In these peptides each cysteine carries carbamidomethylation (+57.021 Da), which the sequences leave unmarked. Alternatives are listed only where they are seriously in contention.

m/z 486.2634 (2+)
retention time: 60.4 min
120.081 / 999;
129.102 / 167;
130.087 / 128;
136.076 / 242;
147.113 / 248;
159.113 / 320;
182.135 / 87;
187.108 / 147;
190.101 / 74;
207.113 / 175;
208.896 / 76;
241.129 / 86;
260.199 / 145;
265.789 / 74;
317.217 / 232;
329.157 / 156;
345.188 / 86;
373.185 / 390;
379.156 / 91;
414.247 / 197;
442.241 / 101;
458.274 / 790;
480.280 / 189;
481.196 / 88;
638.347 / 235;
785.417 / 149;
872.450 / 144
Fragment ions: 147.113 = y1 +K, 260.199 = y2 +L, 317.217 = y3 +G, 480.280 = y4 +Y, 638.347 = y6 +GT, 785.417 = y7 +F, 872.450 = y8 +S, 187.108 = b2 +VS, 129.102 = y1-H2O, 130.087 = y1-NH3, 373.185 = b4-H2O, 159.113 = a2, 120.081 = immonium F, 136.076 = immonium Y
Call: VSFGTYGLK
ID confidence: 0.99
Molecular formula: C46H70N10O13 | Calculated monoisotopic mass: 970.5124 Da | Share of listed intensity explained: 64% | Bonds covered: 7 of 8 | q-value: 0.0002 | Taxon: Proteus mirabilis

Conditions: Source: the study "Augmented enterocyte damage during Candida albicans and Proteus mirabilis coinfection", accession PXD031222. The study's record names Candida albicans and Proteus mirabilis HI4320. Pellets were bead-beaten in SDS lysis buffer; supernatants were concentrated on C4 SPE. Proteins were reduced, alkylated, acetone-precipitated and digested with trypsin/LysC. Nano-LC on a 50 cm C18 column, positive ESI, Q Exactive HF data-dependent Top15 HCD, label-free. Sample details: strain: HI4320; medium: KBM cell culture medium; treatment: none (unconditioned medium); time: 5 h. Proteins were subjected to digestion with trypsin. Measurements were performed with Q Exactive HF as the instrument.